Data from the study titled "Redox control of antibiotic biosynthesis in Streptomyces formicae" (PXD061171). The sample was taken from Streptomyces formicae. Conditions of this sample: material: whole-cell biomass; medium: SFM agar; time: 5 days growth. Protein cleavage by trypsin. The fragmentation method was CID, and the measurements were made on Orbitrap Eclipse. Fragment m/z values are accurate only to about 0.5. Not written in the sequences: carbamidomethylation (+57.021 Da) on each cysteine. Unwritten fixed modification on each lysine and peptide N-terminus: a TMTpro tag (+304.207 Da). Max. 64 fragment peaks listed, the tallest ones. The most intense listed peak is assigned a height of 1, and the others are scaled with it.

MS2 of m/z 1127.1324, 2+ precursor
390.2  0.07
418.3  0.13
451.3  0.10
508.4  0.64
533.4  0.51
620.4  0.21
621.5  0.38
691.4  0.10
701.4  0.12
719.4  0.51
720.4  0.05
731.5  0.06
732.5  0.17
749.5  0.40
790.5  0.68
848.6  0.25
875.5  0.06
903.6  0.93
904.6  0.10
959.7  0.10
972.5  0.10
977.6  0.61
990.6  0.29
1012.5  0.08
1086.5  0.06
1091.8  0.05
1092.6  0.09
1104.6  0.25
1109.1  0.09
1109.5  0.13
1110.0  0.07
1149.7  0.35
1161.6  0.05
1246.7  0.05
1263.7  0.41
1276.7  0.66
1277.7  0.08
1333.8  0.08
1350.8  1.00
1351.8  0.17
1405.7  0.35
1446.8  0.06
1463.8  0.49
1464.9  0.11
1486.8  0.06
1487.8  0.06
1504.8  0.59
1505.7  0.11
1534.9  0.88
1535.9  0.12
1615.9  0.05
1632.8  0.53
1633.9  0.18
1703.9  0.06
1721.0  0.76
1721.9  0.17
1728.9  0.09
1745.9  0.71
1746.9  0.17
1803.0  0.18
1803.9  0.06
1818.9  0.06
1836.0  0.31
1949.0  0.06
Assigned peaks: [(390.2, "a1"), (418.3, "b1"), (451.3, "y1"), (508.4, "y2"), (533.4, "b2"), (620.4, "b3"), (621.5, "y3"), (691.4, "a4"), (701.4, "b4-H2O"), (719.4, "b4"), (720.4, "b4 isotope"), (731.5, "y4-H2O"), (732.5, "y4-NH3 or y11++"), (749.5, "y4"), (790.5, "b5"), (848.6, "y5"), (875.5, "a6"), (903.6, "b6"), (904.6, "b6 isotope"), (959.7, "y6-H2O"), (972.5, "b7-H2O"), (977.6, "y6"), (990.6, "b7"), (1086.5, "b8-H2O"), (1092.6, "y7"), (1104.6, "b8"), (1149.7, "y8"), (1161.6, "b9"), (1246.7, "y9-NH3"), (1263.7, "y9"), (1276.7, "b10"), (1277.7, "b10 isotope"), (1333.8, "y10-NH3"), (1350.8, "y10"), (1351.8, "y10 isotope"), (1405.7, "b11"), (1446.8, "y11-NH3"), (1463.8, "y11"), (1464.9, "y11 isotope"), (1486.8, "b12-H2O"), (1504.8, "b12"), (1505.7, "b12 isotope"), (1534.9, "y12"), (1535.9, "y12 isotope"), (1632.8, "b13"), (1703.9, "y14-NH3"), (1721.0, "y14"), (1721.9, "y14 isotope"), (1728.9, "b14-NH3"), (1745.9, "b14"), (1746.9, "b14 isotope"), (1803.0, "b15"), (1803.9, "b15 isotope"), (1818.9, "y15-NH3"), (1836.0, "y15")]
Peptide call: IDSVALSNGDEVQIGK 99%
Formula: C85[13C]14H167N21[15N]4O33; Calculated mass: 2252.2509 Da; Precursor mass error: -0.3 ppm; Matched intensity: 95%; Bond coverage: 15 of 15; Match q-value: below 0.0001; Protein match: FHA domain-containing protein (KY5_1113c, A0A291Q319); Location: 150-165; Organism: Streptomyces formicae